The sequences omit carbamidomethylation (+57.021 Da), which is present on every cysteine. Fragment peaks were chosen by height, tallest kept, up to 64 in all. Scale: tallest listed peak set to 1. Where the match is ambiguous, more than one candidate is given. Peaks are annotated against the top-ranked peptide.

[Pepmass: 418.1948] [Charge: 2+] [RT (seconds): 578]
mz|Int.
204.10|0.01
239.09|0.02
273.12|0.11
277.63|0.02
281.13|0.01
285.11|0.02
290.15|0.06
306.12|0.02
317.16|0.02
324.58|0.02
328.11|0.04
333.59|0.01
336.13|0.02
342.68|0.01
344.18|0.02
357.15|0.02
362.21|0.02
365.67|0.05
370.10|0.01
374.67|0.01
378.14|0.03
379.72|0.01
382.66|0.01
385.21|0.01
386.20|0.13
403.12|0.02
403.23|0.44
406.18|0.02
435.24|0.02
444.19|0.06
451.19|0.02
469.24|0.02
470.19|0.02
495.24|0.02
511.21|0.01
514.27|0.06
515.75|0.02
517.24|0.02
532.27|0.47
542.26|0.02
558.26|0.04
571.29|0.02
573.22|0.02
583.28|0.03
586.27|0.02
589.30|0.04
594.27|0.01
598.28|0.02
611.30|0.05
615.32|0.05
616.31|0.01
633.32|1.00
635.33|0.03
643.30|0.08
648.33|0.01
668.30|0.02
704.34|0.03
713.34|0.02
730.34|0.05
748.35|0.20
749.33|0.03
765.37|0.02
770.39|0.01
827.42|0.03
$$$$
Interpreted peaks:
y_2 +DR 290.15
y_3 +L 403.23
y_4 +E 532.27
y_5 +T 633.32
y_5(2+) 317.16
y_6 +D 748.35
y_6(2+) 374.67
y_2-NH3 273.12
y_3-H2O 385.21
y_3-NH3 386.20
y_4-H2O 514.27
y_5-H2O 615.32
y_6-H2O 730.34
y_6-H2O(2+) 365.67
int TEL 344.18
ID: SDTELDR, 0.99
PTMs: none
Share of listed intensity explained: 70%
Measured neutral mass: 834.375 Da
Order not shown by the fragments: D6-R7

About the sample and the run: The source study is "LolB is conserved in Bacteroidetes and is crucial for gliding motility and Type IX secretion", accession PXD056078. The sample under study is from Flavobacterium johnsoniae. Protein cleavage by trypsin. Measurements were performed with timsTOF Pro as the instrument.